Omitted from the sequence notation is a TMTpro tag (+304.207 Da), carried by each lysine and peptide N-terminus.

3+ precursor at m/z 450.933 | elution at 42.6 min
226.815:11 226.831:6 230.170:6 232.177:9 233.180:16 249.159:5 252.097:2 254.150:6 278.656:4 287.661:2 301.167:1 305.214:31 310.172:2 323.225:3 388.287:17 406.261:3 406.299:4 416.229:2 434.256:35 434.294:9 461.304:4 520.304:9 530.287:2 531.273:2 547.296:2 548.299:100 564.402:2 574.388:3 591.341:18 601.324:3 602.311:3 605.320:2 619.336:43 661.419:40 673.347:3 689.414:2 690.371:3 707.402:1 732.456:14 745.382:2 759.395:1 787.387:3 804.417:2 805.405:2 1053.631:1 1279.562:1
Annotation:
564.40  y2 +IK
661.42  y3 +N[Ammonia-loss]
732.46  y4 +A
434.26  b1 +E
548.30  b2 +N
619.34  b3 +A
690.37  b4 +A
787.39  b5 +N[Ammonia-loss]
434.29  y1-NH3
530.29  b2-H2O
531.27  b2-NH3
601.32  b3-H2O
602.31  b3-NH3
673.35  b4-NH3
406.26  a1
520.30  a2
591.34  a3
759.40  a5
305.21  cleaved tag
Peptide candidates:
- ENAAN[Ammonia-loss]IK (75%)
Measured neutral mass: 1349.777 Da

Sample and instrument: The sample was digested using trypsin. Run on Orbitrap Fusion Lumos.